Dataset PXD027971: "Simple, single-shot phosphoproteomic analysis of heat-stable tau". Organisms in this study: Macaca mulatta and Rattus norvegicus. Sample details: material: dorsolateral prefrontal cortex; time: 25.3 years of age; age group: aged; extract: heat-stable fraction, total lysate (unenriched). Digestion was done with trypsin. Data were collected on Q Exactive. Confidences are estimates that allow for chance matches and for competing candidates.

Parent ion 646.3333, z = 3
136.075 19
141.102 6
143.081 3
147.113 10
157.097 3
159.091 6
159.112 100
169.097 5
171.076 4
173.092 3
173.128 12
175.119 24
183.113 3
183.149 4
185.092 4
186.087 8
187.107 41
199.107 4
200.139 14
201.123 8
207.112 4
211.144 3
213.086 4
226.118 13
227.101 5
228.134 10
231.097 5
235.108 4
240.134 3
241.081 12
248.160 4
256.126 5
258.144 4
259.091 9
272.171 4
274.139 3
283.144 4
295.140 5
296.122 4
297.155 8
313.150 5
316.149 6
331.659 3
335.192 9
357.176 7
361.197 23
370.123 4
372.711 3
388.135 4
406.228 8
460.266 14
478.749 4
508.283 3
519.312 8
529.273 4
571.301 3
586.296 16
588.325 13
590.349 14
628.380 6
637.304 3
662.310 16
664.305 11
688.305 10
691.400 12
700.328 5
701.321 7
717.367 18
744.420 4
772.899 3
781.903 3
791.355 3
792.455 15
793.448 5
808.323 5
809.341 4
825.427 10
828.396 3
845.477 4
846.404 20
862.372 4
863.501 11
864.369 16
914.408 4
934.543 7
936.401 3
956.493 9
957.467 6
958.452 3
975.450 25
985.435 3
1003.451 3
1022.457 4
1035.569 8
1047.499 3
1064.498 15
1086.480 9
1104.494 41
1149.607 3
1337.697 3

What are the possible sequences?
SVSTPQSTGSAAATTALASTK
Reliability: 99%

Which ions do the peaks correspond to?
159.11 a2+, 187.11 b2+, 590.35 y6+, 691.40 y7+, 147.11 y1+, 335.19 y3+, 519.31 y5+, 406.23 y4+, 357.18 b4-H2O+, 169.10 b2-H2O+, 256.13 b3-H2O+, 313.15 int PQS, 295.14 int PQS-H2O, 248.16 y2+, 845.48 y9-H2O+, 1337.70 y15+, 781.90 y17++, 772.90 y17-H2O++, 1149.61 y13+, 274.14 b3+
Probable co-eluting peptide: SVEEEEQVWR (2+), giving 175.12 y1+, 316.15 b3+, 361.20 y2+, 460.27 y3+, 588.33 y4+, 717.37 y5+, 846.40 y6+, 975.45 y7+, 1104.49 y8+